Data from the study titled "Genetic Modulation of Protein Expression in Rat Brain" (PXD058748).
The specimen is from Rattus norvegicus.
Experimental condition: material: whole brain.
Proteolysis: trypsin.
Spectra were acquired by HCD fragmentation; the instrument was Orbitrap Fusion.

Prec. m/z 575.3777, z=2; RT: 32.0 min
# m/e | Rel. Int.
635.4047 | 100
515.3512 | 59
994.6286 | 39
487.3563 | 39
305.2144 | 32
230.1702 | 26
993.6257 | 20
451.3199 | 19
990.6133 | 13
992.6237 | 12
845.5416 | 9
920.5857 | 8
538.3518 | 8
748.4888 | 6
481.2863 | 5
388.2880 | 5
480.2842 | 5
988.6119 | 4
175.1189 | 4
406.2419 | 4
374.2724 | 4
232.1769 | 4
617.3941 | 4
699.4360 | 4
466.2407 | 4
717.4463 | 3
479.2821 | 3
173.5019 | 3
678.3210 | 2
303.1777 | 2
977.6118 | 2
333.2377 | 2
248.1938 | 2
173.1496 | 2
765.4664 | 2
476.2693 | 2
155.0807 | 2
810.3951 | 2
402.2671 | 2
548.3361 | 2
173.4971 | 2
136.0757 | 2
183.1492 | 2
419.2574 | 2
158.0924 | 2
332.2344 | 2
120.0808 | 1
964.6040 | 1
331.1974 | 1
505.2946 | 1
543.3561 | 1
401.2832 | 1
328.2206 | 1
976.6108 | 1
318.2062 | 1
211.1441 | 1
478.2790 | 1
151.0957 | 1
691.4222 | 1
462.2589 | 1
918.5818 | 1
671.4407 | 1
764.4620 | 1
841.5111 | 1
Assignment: [TMTpro]-PLHLPIR (0.40); or [TMTpro]-PIPHLLR (0.15)
Interpreted peaks, taking the likeliest candidate: 175.1189: y1, 635.4047: y5, 318.2062: y5 2+, 748.4888: y6, 402.2671: b1, 515.3512: b2, 158.0924: y1-NH3, 374.2724: a1, 487.3563: a2, 183.1492: int(LP-CO), 211.1441: int(LP), 305.2144: cleaved tag